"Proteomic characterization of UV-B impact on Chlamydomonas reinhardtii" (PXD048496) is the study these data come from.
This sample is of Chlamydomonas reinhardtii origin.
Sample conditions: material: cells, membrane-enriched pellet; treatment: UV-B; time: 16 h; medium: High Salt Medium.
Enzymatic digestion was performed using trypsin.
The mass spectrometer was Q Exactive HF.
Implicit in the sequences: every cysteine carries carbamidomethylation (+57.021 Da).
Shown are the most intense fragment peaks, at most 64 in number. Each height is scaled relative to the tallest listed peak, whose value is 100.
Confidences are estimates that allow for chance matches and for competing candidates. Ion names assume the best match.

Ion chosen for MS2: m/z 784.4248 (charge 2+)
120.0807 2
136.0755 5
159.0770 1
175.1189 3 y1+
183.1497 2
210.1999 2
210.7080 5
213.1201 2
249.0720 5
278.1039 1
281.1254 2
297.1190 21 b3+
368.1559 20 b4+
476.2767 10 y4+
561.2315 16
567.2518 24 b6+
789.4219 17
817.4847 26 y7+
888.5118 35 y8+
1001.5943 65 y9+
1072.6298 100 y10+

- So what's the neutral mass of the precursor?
  It is 1566.835 Da, since (m/z − 1.00728) × 2 gives that value.

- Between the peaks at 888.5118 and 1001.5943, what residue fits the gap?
  The peaks are 113.0825 apart, matching leucine or isoleucine (L/I) with residue mass 113.0841.

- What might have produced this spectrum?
  (pyro)-QANAQALADLLTSLR
Estimated probability: 0.99
Lower-ranked matches: none

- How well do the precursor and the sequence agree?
  Since the calculated m/z is 784.4256, the error works out to -1.0 ppm.

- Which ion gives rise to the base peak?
  The ion y10+ gives the peak at m/z 1072.6298; it corresponds to the last 10 residues (ALADLLTSLR), charge 1+.

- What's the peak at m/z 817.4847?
  The peak at m/z 817.4847 comes from y7+, that is, the last 7 residues (DLLTSLR), charge 1+.

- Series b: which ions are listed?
  b3, b4 and b6.